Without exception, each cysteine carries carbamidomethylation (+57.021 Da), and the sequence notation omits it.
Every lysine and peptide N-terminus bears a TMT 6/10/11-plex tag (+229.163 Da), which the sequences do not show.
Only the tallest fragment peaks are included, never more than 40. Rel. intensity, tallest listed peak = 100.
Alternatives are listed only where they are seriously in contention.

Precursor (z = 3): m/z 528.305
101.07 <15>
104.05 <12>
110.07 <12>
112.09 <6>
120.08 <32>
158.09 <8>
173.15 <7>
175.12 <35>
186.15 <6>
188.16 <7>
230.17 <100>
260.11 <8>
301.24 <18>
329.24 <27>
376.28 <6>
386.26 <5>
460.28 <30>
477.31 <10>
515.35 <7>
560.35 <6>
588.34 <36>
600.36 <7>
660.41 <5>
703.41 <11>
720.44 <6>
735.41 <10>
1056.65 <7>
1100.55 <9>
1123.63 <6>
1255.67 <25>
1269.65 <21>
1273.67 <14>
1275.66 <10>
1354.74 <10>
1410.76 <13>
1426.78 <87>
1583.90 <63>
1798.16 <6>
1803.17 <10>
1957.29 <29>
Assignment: VMQFQGMKR
Probability correct: 99%
Modified residues: only the fixed ones
Calculated monoisotopic mass: 1581.8889 Da
Explained intensity: 49%
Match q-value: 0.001
From protein: Legumain (LGMN, Q99538)
Protein positions: 280-288
Taxon: Homo sapiens
Precursor neutral mass: 1581.893 Da
Order not shown by the fragments: G6-K8
Peak assignments:
y1 175.12
y4 720.44
y7 1123.63
b1 329.24
b2 460.28
b3 588.34
b4 735.41
y1-NH3 158.09
y2-NH3 515.35
y4-NH3 703.41
a1 301.24
a3 560.35
imm Q 101.07
imm M 104.05
imm R-NH3 112.09
imm F 120.08
cleaved tag 230.17

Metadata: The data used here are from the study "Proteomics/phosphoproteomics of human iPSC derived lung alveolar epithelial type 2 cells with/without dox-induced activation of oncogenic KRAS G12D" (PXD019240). This sample is of Homo sapiens origin. Conditions of this sample: strain: iPSC line with NKX2-1 GFP and SFTPC tdTomato reporters; material: iPSC-derived alveolar epithelial type 2 cells; genotype: doxycycline-inducible KRAS G12D in AAVS1; extract: whole proteome; tmt mix: doxycycline vs vehicle. Cleavage enzyme: trypsin. Source instrument: Q Exactive HF-X. Peaks come from MaxQuant's processed lists, in which most multiply charged fragments are given as 1+.